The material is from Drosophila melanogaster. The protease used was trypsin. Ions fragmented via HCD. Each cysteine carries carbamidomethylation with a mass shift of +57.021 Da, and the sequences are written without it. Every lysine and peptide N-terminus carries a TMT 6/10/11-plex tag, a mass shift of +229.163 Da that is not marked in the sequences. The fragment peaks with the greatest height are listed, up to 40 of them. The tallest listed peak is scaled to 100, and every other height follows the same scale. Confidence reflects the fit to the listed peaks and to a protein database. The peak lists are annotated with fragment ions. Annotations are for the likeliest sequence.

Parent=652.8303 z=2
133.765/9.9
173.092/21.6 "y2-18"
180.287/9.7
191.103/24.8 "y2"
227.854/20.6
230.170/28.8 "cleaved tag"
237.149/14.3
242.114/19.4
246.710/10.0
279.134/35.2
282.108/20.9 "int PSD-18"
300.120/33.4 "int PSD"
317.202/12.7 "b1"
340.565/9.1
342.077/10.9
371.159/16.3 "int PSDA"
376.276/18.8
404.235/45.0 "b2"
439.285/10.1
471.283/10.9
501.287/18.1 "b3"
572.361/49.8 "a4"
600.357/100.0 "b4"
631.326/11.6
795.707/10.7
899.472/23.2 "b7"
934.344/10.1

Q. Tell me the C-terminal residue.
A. A, alanine.

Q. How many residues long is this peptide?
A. 12 residues long.

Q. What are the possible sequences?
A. SSPVPSDAGSTA (very high, 99%)

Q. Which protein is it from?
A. glutaminase (Gls, Q1RL13), residues 750 to 761; the same sequence is also encoded elsewhere (other genes: 1).